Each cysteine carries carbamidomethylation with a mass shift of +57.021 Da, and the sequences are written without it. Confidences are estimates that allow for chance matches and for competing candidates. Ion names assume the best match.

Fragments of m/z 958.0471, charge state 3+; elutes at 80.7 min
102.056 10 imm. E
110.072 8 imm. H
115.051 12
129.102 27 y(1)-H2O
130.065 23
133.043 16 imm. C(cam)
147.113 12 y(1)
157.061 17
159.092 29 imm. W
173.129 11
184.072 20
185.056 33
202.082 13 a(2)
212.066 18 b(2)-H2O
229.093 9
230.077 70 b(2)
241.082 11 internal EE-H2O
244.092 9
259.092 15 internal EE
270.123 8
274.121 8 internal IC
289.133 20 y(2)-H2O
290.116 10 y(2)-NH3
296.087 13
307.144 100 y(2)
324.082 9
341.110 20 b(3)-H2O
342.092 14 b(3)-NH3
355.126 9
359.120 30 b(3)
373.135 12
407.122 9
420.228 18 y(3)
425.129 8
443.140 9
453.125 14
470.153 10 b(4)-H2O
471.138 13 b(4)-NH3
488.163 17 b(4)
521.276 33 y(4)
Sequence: NN[Deamidated]EEWTVDSCTECHCQNSVTICK
How sure: uncertain
Next best: N[Deamidated]NEEWTVDSCTECHCQNSVTICK, outside chance
Too few site-determining ions to place the modification firmly.
Source protein: Thrombospondin-1 (THBS1, P07996)
Location: 327-349

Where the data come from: The sample was obtained from Homo sapiens. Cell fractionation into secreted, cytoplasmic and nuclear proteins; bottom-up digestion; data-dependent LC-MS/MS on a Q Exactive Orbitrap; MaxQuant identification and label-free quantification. Conditions of this sample: strain: primary human umbilical vein endothelial cells (HUVEC); material: cells; extract: nuclear protein fraction; treatment: untreated control; method: Q Exactive, data-dependent label-free. Proteins were cut into peptides with trypsin. MS2 fragmentation method: HCD.